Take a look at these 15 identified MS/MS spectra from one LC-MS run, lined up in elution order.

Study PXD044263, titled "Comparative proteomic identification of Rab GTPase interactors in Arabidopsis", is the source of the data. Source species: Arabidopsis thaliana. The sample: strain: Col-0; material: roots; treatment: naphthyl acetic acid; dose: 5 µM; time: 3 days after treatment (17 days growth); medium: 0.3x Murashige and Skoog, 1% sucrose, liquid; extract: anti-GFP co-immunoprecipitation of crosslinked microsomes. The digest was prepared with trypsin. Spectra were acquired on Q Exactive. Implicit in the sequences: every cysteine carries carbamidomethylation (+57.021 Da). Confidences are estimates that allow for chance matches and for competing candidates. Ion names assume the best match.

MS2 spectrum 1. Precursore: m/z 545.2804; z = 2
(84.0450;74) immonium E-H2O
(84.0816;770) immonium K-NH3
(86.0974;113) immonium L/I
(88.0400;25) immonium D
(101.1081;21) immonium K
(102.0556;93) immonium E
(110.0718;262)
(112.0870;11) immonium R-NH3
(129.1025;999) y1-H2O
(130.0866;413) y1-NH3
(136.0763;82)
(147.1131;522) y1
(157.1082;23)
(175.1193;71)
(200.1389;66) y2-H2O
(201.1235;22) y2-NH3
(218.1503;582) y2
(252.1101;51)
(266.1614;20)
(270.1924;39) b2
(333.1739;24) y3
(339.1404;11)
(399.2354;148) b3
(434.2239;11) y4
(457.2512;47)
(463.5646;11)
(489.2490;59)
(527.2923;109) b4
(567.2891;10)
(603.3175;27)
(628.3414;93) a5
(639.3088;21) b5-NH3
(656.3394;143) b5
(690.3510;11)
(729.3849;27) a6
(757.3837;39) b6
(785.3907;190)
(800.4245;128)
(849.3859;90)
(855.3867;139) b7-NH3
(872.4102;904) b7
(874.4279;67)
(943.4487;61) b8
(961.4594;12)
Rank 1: RLEQETDAK (prob. 99%)
Mods: none
Error: +0.0 ppm
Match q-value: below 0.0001
Order not fixed by the main ion series: R1-L2

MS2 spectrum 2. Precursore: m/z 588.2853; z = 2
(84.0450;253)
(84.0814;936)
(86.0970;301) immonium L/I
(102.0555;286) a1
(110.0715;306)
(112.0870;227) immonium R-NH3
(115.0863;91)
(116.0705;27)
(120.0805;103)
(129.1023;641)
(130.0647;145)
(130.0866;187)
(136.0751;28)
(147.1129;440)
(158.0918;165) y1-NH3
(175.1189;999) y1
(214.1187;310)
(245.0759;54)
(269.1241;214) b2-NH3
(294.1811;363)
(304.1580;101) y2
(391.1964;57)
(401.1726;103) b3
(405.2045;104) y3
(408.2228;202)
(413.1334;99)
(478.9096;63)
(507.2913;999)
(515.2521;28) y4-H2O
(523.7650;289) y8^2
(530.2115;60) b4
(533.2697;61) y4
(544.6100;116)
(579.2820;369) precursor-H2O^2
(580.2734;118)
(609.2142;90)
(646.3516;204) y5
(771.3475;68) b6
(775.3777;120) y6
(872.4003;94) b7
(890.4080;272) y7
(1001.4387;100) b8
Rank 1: ERDELQTER (prob. 99%)
Mods: none
Error: -1.5 ppm
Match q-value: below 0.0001
Order not fixed by the main ion series: none

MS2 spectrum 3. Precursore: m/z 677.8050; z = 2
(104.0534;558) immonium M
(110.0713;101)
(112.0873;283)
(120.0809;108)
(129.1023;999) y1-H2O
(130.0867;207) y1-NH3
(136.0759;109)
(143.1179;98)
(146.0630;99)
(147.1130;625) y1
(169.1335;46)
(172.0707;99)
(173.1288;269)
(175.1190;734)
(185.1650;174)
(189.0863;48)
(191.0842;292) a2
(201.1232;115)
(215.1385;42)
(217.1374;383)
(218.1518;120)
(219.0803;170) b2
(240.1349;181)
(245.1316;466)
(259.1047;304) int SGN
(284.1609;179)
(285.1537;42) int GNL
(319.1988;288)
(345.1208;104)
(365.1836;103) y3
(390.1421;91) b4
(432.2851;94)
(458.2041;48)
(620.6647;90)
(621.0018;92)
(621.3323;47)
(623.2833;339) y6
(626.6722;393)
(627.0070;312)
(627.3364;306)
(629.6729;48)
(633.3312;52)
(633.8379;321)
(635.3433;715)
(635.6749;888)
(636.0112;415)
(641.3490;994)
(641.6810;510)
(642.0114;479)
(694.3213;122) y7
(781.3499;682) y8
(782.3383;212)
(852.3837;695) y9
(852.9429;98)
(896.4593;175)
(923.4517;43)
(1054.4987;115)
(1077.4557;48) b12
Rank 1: MSGNLASAGSNSMK (prob. 99%)
Mods: none
Error: -4.6 ppm
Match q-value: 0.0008
Order not fixed by the main ion series: M1-S2, G3-N4, G9-N11

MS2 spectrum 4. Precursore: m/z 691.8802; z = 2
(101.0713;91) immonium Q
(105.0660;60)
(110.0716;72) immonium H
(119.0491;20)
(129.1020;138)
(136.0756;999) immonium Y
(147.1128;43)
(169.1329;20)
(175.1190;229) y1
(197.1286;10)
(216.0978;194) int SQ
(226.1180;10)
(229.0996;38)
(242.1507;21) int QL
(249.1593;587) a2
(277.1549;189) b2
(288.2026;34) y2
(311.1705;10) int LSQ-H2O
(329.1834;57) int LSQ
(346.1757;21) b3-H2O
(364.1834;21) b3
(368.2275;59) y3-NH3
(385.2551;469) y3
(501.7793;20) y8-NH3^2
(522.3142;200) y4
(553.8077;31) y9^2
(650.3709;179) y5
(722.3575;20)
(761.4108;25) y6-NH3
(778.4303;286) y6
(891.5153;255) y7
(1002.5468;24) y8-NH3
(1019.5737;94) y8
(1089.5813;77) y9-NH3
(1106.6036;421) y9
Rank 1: YLSQLQQHPLR (prob. 99%)
Mods: none
Error: -0.6 ppm
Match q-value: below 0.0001
Order not fixed by the main ion series: Y1-L2

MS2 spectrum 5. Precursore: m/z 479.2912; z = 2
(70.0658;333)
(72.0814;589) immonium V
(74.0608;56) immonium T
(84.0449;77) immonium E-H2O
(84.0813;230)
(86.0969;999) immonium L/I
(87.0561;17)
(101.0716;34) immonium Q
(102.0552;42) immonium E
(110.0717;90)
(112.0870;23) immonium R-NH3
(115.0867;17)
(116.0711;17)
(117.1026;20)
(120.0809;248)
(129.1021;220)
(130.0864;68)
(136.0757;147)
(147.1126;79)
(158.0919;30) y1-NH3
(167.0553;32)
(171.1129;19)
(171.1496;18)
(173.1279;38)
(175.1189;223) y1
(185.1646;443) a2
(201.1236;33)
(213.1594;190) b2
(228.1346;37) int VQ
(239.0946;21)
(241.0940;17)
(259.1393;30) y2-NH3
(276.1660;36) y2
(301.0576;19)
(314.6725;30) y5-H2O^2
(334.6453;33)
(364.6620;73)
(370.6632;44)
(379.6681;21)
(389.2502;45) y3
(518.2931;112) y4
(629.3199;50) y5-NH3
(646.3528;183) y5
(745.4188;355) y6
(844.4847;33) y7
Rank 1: LVVQEITR (prob. 99%)
Mods: none
Error: +2.5 ppm
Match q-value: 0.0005
Order not fixed by the main ion series: none

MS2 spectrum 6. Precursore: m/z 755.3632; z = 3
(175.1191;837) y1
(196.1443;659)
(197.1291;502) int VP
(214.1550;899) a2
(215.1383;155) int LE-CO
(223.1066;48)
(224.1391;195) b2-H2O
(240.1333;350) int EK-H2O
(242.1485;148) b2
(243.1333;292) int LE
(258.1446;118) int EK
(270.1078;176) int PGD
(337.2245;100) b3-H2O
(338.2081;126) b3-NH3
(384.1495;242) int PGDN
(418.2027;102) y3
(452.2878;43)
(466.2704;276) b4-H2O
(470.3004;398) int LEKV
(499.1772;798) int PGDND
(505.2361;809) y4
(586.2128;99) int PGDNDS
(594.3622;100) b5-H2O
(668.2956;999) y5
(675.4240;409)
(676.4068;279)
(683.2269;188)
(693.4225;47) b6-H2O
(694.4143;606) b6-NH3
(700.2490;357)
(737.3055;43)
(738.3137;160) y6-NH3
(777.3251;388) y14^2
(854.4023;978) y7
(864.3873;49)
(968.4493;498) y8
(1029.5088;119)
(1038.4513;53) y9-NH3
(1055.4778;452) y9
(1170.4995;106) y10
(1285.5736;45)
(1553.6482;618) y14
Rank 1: QILEKVPGDNDSNVSYSQDR (prob. 99%)
Mods: none
Error: -1.7 ppm
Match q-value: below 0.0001
Order not fixed by the main ion series: Q1-I2, L3-V6, P7-N10, V14-S15, Q18-D19

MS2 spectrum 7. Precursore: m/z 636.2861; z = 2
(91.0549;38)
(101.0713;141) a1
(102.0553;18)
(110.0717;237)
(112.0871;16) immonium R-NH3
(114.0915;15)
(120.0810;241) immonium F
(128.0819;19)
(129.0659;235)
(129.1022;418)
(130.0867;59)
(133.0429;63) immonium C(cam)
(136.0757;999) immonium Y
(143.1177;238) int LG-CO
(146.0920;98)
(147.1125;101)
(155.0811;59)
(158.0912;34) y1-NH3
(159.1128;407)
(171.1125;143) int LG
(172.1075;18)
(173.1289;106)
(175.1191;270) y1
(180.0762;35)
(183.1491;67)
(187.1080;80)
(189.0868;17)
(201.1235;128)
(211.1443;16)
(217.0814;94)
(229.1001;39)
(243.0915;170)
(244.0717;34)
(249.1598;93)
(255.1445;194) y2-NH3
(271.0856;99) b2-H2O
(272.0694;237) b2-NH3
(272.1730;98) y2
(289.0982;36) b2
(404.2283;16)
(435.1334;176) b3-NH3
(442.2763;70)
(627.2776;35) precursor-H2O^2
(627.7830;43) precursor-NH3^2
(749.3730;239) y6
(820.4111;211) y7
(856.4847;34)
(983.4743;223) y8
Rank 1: QCYALGCFPR (prob. 99%)
Mods: only the fixed ones
Error: -0.8 ppm
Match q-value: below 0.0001
Order not fixed by the main ion series: Q1-C2, L5-F8

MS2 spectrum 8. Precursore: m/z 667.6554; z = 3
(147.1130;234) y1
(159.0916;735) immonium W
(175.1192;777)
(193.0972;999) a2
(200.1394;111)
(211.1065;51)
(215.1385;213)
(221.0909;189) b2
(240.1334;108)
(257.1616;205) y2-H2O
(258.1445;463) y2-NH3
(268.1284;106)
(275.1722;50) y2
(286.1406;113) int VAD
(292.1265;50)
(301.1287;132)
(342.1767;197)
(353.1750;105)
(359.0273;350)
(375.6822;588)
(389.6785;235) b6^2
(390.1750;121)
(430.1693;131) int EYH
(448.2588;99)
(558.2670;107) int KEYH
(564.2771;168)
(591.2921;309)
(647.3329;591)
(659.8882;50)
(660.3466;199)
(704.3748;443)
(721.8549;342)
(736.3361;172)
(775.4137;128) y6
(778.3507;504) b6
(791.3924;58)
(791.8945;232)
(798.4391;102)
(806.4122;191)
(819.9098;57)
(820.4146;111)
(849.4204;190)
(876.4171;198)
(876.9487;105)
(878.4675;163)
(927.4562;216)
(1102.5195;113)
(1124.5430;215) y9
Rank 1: GYKEYHVADYSNWLQK (prob. 90%)
Mods: none
Error: +0.8 ppm
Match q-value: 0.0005
Order not fixed by the main ion series: G1-Y2, K3-H6, A8-Y10, S11-L14

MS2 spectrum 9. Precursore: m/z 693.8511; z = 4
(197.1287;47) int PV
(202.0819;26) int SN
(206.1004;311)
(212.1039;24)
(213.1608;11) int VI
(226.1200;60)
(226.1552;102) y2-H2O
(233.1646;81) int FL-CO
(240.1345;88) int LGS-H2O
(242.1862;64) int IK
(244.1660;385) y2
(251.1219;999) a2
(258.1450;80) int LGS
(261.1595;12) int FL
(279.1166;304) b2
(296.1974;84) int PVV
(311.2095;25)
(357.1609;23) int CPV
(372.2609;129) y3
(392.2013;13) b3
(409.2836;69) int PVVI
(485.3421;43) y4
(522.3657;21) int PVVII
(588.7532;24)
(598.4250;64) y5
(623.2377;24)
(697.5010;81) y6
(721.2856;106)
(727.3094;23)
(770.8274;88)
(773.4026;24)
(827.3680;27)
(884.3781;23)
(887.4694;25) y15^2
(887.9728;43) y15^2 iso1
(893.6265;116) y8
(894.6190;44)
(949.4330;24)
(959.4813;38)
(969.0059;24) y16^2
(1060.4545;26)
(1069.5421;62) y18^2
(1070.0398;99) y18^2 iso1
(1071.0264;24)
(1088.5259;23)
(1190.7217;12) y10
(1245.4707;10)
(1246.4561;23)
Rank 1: MFLGSVSNYCTNHAHCPVVIIKPK (prob. 99%)
Mods: only the fixed ones
Error: +1.6 ppm
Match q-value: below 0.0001
Order not fixed by the main ion series: M1-F2, G4-V6, S7-N8, C10-A14, H15-C16, P17-V18, P23-K24

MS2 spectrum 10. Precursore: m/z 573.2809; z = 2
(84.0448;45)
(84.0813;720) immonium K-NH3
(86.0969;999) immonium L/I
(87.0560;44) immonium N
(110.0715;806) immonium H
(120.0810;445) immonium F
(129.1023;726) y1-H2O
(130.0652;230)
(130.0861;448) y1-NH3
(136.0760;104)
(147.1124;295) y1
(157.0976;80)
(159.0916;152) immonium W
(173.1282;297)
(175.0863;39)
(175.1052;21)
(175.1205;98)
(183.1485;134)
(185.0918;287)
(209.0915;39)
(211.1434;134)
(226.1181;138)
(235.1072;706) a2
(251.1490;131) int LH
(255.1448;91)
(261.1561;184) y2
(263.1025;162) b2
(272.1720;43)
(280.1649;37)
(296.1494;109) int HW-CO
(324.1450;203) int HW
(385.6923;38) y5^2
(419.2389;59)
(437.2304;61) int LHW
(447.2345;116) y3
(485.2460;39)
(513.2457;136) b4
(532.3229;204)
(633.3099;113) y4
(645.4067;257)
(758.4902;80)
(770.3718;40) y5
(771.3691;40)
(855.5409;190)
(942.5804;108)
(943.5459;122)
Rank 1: DFLHWWNK (prob. 99%)
Mods: none
Error: +1.6 ppm
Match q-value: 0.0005
Order not fixed by the main ion series: D1-F2
Apparently also in the isolation window: TTSPLILFPR, 2+, precursor 572.84. Ions: y1 175.1205, y2 272.1720, y3 419.2389, y4 532.3229, y5 645.4067, y6 758.4902, y7 855.5409, y8 942.5804

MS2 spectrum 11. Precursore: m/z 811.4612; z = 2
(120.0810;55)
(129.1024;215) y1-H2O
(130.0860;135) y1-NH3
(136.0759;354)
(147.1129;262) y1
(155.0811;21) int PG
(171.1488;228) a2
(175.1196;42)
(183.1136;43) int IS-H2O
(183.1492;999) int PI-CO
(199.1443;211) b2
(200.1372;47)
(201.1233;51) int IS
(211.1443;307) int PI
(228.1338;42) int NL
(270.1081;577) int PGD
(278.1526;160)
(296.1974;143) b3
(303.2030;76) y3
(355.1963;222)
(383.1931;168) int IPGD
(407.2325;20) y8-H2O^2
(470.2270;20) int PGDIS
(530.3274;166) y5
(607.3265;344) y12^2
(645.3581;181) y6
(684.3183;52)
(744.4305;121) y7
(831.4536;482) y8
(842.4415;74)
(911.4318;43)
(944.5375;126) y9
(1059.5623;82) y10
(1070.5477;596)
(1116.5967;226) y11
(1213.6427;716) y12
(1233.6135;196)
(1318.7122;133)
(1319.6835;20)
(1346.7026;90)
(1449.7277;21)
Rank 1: VVPIPGDISVDNLGVK (prob. 99%)
Mods: none
Error: -0.5 ppm
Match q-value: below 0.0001
Order not fixed by the main ion series: N12-L13, G14-V15

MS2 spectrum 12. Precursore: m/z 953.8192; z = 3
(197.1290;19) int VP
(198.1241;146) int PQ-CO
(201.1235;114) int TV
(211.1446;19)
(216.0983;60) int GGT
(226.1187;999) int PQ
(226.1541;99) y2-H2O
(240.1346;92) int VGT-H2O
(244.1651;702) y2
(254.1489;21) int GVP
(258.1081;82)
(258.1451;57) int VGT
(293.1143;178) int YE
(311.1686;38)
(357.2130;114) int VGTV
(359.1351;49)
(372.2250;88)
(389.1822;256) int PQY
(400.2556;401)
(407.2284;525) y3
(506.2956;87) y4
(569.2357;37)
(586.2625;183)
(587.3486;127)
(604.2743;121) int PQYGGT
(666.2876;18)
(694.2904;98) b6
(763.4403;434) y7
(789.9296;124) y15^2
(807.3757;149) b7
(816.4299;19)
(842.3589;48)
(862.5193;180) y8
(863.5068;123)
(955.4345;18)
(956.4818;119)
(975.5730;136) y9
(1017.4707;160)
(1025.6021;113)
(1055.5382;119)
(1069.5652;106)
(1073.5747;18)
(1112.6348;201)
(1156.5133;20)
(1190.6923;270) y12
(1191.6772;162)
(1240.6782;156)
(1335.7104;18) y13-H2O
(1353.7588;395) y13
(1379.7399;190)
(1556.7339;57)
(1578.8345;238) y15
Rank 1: GIYECAIGNFGVPQYGGTLVGTVVYPK (prob. 90%)
Mods: only the fixed ones
Error: +1.6 ppm
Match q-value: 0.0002
Order not fixed by the main ion series: G1-A6, G8-V12, P13-Q14, G16-T18, G21-V23, P26-K27

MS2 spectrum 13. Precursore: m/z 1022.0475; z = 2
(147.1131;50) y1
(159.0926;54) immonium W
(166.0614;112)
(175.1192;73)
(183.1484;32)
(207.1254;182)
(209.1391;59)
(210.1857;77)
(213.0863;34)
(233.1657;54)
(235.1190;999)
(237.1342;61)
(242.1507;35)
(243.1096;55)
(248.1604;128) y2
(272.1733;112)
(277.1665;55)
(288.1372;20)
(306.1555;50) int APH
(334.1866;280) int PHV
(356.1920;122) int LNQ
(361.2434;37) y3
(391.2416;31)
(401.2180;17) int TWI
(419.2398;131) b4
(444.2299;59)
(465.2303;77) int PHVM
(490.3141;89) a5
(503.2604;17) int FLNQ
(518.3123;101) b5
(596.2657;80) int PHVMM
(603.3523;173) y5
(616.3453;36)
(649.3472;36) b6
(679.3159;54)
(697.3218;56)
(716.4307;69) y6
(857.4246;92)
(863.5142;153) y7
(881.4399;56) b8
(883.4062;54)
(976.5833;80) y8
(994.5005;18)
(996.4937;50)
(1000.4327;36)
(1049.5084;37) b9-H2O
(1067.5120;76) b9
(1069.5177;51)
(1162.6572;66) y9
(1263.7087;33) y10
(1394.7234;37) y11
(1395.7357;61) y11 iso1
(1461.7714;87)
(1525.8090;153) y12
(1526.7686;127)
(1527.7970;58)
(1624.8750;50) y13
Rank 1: IAPHVMMTWIFLNQITK (prob. 99%)
Mods: none
Error: -2.0 ppm
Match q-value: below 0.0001
Order not fixed by the main ion series: I1-H4, N13-Q14

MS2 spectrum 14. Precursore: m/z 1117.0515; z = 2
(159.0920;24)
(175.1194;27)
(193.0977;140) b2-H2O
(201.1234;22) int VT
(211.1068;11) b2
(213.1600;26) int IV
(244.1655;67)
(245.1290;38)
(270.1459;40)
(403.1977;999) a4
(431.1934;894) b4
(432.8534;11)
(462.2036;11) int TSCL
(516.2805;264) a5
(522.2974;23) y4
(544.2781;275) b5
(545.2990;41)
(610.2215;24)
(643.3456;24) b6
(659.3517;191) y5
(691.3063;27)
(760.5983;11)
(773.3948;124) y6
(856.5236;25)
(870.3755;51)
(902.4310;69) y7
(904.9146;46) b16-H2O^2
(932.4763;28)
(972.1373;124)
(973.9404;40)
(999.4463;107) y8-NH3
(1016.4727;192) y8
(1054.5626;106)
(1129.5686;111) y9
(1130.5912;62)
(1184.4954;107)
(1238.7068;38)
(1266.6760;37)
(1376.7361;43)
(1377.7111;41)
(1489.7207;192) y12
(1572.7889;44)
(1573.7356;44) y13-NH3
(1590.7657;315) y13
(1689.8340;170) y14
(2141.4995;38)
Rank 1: [Gln->pyro-Glu]-QVGYIVTSCLLNENHDFLK (prob. 99%)
Mods: cyclisation to pyroglutamate on the N-terminus
Error: -0.0 ppm
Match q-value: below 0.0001
Order not fixed by the main ion series: Q1-V2, G3-Y4, S8-L10, D16-K19

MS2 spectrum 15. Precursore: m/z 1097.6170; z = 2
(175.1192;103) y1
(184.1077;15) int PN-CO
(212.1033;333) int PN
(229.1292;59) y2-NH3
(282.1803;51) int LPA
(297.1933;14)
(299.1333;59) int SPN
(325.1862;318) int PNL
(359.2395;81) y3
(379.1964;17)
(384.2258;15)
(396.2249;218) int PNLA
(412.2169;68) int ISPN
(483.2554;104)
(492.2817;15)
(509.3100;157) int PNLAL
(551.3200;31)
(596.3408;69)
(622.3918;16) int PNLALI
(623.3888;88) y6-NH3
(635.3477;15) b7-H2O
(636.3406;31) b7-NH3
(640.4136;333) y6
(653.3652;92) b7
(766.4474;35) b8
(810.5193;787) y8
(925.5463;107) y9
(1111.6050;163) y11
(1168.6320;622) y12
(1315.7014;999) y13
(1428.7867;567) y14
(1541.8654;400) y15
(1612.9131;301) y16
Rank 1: GISPNLALIFGGEDGLPAILAR (prob. 99%)
Mods: none
Error: +1.7 ppm
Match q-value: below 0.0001
Order not fixed by the main ion series: G1-L6, G12-E13, G15-L16, P17-I19, L20-A21